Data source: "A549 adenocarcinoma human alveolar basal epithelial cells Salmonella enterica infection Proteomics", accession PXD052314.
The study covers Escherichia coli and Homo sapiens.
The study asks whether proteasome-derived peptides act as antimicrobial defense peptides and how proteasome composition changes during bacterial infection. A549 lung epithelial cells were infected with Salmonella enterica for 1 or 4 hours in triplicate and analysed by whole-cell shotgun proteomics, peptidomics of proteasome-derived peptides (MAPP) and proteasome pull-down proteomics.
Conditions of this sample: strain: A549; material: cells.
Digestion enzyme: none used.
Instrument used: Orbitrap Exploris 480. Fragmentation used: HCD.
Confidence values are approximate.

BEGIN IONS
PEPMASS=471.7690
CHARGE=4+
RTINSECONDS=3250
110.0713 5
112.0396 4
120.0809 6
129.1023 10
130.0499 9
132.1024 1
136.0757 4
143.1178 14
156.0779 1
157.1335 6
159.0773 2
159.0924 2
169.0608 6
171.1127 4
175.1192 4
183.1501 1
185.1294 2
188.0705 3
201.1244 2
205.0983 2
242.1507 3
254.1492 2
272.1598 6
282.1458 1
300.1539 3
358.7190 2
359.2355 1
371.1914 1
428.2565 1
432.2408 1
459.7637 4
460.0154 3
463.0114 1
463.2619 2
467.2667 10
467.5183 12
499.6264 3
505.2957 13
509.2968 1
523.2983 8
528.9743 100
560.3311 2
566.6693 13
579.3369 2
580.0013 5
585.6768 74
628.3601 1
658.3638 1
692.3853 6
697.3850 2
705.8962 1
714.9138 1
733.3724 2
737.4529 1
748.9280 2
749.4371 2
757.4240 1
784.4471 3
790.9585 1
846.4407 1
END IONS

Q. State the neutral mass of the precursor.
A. Neutral mass: 1883.047 Da; formula: (m/z − 1.00728) × 4.

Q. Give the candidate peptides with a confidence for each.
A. (+42.01)-SGIALSRLAQERKAWR (99%)

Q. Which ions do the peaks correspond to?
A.
- b1, 130.05
- internal GI-28, 143.12
- internal IA-28, 157.13
- a2, 159.08
- W immonium, 159.09
- b2-18, 169.06
- internal GI, 171.11
- y1, 175.12
- internal IA, 185.13
- internal LS, 201.12
- internal GIA, 242.15
- a3, 272.16
- b3-18, 282.15
- b3, 300.15
- y5^2+, 358.72
- b4, 371.19
- precursor-18^4+, 467.27
- precursor-17^4+, 467.52
- y12^3+, 505.30
- y13^3+, 528.97
- y4, 560.33
- y14^3+, 566.67
- y9^2+, 579.34
- y15^3+, 585.68
- y11-17^2+, 692.39
- y12-17^2+, 748.93
- y13-17^2+, 784.45

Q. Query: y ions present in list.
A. y1, y4, y5, y9, y12, y13, y14 and y15.

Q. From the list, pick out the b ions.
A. b1, b3 and b4.

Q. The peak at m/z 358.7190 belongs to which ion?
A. m/z 358.7190 is due to y5^2+, that is, the last 5 residues (RKAWR), charge 2+.

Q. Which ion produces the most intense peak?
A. m/z 528.9743 is y13^3+: the last 13 residues (ALSRLAQERKAWR), charge 3+.